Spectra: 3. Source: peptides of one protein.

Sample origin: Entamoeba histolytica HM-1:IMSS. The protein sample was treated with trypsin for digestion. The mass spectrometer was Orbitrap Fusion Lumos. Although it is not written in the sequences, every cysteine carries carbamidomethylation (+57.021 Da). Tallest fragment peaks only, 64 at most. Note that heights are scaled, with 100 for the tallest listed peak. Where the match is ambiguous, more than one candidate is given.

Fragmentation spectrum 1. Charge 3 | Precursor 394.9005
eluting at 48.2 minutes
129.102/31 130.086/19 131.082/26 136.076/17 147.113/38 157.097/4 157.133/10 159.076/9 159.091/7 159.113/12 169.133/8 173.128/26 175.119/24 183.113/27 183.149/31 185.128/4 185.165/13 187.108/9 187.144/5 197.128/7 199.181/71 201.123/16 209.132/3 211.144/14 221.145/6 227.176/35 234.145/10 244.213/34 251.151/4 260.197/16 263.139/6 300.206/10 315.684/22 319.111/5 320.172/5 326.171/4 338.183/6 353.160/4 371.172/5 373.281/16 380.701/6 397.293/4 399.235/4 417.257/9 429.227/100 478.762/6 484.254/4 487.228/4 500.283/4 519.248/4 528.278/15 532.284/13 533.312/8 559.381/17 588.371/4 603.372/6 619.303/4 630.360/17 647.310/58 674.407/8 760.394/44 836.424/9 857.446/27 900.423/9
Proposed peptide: LLVPLDDNKR
Match confidence: high
Next best: nothing close
Fragment matches:
129.102/31(?) 130.086/19(?) 131.082/26(?) 136.076/17(?) 147.113/38(?) 157.097/4(?) 157.133/10(?) 159.076/9(?) 159.091/7(?) 159.113/12(?) 169.133/8(?) 173.128/26(?) 175.119/24(y1) 183.113/27(?) 183.149/31(?) 185.128/4(?) 185.165/13(?) 187.108/9(?) 187.144/5(?) 197.128/7(?) 199.181/71(a2) 201.123/16(?) 209.132/3(y3^2) 211.144/14(?) 221.145/6(?) 227.176/35(b2) 234.145/10(?) 244.213/34(?) 251.151/4(?) 260.197/16(?) 263.139/6(?) 300.206/10(?) 315.684/22(?) 319.111/5(?) 320.172/5(?) 326.171/4(int(PLD)) 338.183/6(?) 353.160/4(?) 371.172/5(?) 373.281/16(?) 380.701/6(y6^2) 397.293/4(?) 399.235/4(?) 417.257/9(y3) 429.227/100(y7^2) 478.762/6(y8^2) 484.254/4(?) 487.228/4(?) 500.283/4(?) 519.248/4(?) 528.278/15(?) 532.284/13(y4) 533.312/8(?) 559.381/17(?) 588.371/4(?) 603.372/6(?) 619.303/4(?) 630.360/17(?) 647.310/58(y5) 674.407/8(?) 760.394/44(y6) 836.424/9(?) 857.446/27(y7) 900.423/9(?)

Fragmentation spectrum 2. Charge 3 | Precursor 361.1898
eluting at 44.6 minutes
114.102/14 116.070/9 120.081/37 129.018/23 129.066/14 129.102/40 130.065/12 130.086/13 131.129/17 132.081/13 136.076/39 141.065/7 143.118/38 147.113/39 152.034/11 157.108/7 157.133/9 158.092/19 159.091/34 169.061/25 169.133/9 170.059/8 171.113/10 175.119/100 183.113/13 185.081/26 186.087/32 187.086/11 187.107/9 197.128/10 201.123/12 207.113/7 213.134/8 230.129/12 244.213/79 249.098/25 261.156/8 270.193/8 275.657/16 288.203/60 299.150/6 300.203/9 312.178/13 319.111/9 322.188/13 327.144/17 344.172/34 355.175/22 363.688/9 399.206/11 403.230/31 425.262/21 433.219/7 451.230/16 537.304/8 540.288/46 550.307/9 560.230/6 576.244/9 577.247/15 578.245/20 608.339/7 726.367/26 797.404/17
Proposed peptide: GQVAWDLHR
Match confidence: high
Next best: nothing close
Fragment matches:
114.102/14(?) 116.070/9(?) 120.081/37(?) 129.018/23(?) 129.066/14(?) 129.102/40(?) 130.065/12(?) 130.086/13(?) 131.129/17(?) 132.081/13(?) 136.076/39(?) 141.065/7(?) 143.118/38(?) 147.113/39(?) 152.034/11(?) 157.108/7(y1-18) 157.133/9(?) 158.092/19(a2) 159.091/34(imm. W) 169.061/25(b2-17) 169.133/9(?) 170.059/8(?) 171.113/10(?) 175.119/100(y1) 183.113/13(?) 185.081/26(?) 186.087/32(b2) 187.086/11(?) 187.107/9(?) 197.128/10(?) 201.123/12(?) 207.113/7(?) 213.134/8(y3^2) 230.129/12(?) 244.213/79(?) 249.098/25(?) 261.156/8(?) 270.193/8(?) 275.657/16(?) 288.203/60(?) 299.150/6(?) 300.203/9(?) 312.178/13(y2) 319.111/9(?) 322.188/13(?) 327.144/17(?) 344.172/34(?) 355.175/22(y5-17^2) 363.688/9(y5^2) 399.206/11(y6^2) 403.230/31(?) 425.262/21(y3) 433.219/7(?) 451.230/16(?) 537.304/8(?) 540.288/46(y4) 550.307/9(?) 560.230/6(?) 576.244/9(?) 577.247/15(?) 578.245/20(?) 608.339/7(?) 726.367/26(y5) 797.404/17(y6)

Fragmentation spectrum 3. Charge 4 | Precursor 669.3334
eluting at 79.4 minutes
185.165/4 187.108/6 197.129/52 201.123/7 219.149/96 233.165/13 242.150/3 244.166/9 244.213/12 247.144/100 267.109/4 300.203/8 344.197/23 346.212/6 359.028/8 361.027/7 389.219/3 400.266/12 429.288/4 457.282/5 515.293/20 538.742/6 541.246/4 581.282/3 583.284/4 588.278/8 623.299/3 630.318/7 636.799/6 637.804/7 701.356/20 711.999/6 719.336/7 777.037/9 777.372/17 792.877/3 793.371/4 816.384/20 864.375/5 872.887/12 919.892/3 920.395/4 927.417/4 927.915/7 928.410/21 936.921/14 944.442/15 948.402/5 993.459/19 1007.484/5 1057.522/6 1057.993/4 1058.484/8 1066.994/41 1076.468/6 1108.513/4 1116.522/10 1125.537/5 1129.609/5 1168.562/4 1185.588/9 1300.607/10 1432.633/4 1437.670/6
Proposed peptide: VFVPVFIQCFHDQLQDADDRPK
Match confidence: high
Next best: nothing close
Fragment matches:
185.165/4(?) 187.108/6(?) 197.129/52(int(VP)) 201.123/7(?) 219.149/96(a2) 233.165/13(?) 242.150/3(int(IQ)) 244.166/9(y2) 244.213/12(?) 247.144/100(b2) 267.109/4(?) 300.203/8(?) 344.197/23(int(FVP)) 346.212/6(b3) 359.028/8(?) 361.027/7(?) 389.219/3(int(FIQ)) 400.266/12(y3) 429.288/4(?) 457.282/5(int(PVFI)) 515.293/20(y4) 538.742/6(?) 541.246/4(?) 581.282/3(?) 583.284/4(?) 588.278/8(?) 623.299/3(?) 630.318/7(y5) 636.799/6(?) 637.804/7(?) 701.356/20(y6) 711.999/6(?) 719.336/7(y12^2) 777.037/9(y19^3) 777.372/17(y19^3 M+1) 792.877/3(y13^2) 793.371/4(?) 816.384/20(y7) 864.375/5(y14-17^2) 872.887/12(y14^2) 919.892/3(?) 920.395/4(?) 927.417/4(y8-17) 927.915/7(y15-18^2) 928.410/21(y15-17^2) 936.921/14(y15^2) 944.442/15(y8) 948.402/5(?) 993.459/19(y16^2) 1007.484/5(?) 1057.522/6(y9) 1057.993/4(y17-18^2) 1058.484/8(y17-17^2) 1066.994/41(y17^2) 1076.468/6(?) 1108.513/4(?) 1116.522/10(y18^2) 1125.537/5(?) 1129.609/5(?) 1168.562/4(y10-17) 1185.588/9(y10) 1300.607/10(y11) 1432.633/4(?) 1437.670/6(y12)

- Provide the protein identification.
  MMS19 nucleotide excision repair protein (EHI_129310, C4M9W4).

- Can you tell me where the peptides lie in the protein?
  VFVPVFIQCFHDQLQDADDRPK (354-375), GQVAWDLHR (404-412), LLVPLDDNKR (842-851).

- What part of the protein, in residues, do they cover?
  41 of 868 residues, which is 5%.